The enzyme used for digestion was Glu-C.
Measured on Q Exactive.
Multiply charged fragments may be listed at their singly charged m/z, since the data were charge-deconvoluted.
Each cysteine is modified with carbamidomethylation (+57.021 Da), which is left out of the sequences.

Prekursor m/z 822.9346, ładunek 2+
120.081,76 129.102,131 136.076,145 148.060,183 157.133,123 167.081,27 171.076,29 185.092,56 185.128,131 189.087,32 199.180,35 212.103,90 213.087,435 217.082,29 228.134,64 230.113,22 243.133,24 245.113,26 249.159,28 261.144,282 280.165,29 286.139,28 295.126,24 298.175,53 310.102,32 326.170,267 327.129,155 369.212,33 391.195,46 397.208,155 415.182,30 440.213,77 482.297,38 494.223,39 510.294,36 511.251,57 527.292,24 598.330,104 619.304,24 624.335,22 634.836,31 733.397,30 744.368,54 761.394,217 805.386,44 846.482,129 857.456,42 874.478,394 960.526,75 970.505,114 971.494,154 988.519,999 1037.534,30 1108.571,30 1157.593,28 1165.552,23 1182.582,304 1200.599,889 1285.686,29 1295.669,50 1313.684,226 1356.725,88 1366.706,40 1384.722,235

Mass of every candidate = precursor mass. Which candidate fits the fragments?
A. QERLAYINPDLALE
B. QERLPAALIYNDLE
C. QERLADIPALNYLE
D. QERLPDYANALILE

A, peptide QERLAYINPDLALE.

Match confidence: firm, 99%
Matched peaks: 148.060 y(1), 261.144 y(2), 527.292 b(4), 598.330 b(5), 761.394 b(6), 874.478 b(7), 988.519 b(8), 1200.599 b(10), 1313.684 b(11), 1384.722 b(12), 243.133 y(2)-H2O, 744.368 b(6)-NH3, 857.456 b(7)-NH3, 970.505 b(8)-H2O, 971.494 b(8)-NH3, 1182.582 b(10)-H2O, 1295.669 b(11)-H2O, 1366.706 b(12)-H2O, 230.113 a(2), 733.397 a(6), 846.482 a(7), 960.526 a(8), 1285.686 a(11), 1356.725 a(12), 157.133 internal-LA-CO, 185.092 internal-PD-CO, 185.128 internal-LA, 212.103 internal-NP, 213.087 internal-PD, 228.134 internal-IN, 326.170 internal-PDL, 327.129 internal-NPD, 391.195 internal-YIN, 397.208 internal-PDLA, 440.213 internal-INPD, 510.294 internal-PDLAL, 136.076 imm. Y